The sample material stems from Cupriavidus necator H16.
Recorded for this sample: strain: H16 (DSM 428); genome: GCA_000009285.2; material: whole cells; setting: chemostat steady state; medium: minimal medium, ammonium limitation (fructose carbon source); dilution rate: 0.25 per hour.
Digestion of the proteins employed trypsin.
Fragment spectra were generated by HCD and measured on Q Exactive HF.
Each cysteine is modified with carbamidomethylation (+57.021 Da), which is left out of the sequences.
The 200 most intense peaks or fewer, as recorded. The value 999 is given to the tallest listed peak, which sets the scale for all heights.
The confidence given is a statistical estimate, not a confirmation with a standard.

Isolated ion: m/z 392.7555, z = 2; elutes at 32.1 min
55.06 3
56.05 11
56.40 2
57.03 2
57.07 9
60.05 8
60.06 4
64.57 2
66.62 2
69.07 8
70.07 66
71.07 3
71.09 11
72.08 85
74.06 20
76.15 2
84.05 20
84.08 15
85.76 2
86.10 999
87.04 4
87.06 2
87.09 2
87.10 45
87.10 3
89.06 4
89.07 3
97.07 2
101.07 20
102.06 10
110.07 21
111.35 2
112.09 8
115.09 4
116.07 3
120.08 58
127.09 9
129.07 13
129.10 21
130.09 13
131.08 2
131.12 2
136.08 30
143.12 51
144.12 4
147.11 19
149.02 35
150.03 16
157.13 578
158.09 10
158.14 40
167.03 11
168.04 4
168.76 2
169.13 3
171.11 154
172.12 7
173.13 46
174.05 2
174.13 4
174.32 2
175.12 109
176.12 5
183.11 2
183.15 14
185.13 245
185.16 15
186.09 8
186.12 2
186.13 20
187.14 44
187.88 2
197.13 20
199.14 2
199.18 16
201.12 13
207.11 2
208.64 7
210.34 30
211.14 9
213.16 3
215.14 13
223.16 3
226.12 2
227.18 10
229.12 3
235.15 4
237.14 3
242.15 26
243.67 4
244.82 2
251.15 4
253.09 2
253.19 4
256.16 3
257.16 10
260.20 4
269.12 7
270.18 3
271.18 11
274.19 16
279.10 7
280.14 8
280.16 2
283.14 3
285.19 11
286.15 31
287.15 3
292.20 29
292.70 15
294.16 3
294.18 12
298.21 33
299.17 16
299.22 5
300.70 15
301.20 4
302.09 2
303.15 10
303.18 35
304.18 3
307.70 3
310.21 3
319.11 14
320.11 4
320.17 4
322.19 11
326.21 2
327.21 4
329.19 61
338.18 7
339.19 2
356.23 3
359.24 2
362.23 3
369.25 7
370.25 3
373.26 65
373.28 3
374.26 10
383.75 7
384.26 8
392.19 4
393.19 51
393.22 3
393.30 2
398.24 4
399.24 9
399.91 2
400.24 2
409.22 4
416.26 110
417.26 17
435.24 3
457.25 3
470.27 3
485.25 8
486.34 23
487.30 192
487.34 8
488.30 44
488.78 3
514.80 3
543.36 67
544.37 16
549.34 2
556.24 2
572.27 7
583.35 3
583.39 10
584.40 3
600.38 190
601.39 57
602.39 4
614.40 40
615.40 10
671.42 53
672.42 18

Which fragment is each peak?
72.08 is imm. V | 86.10 is imm. L/I | 101.07 is int GA-CO | 112.09 is imm. R-NH3 | 129.07 is int GA | 143.12 is a2 | 144.12 is a2 iso1 | 158.09 is y1-NH3 | 171.11 is b2 | 172.12 is b2 iso1 | 175.12 is y1 | 176.12 is y1 iso1 | 185.16 is int LV-CO | 186.09 is int GAG | 199.14 is int VV | 213.16 is int LV | 242.15 is b3 | 243.67 is y4++ | 257.16 is y2-NH3 | 270.18 is int GLV | 271.18 is a4 | 274.19 is y2 | 299.17 is b4 | 307.70 is y6++ | 356.23 is y3-NH3 | 369.25 is int GLVV | 373.26 is y3 | 374.26 is y3 iso1 | 383.75 is precursor-H2O++ | 486.34 is y4 | 487.34 is y4 iso1 | 543.36 is y5 | 544.37 is y5 iso1 | 614.40 is y6 | 615.40 is y6 iso1 | 671.42 is y7 | 672.42 is y7 iso1

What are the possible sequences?
LGAGLVVR
Confidence: 99%

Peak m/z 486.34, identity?
For m/z 486.34, the assignment is y4: the last 4 residues (LVVR), charge 1+.

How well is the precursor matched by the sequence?
Calculation gives m/z 392.7556, hence an error of -0.3 ppm.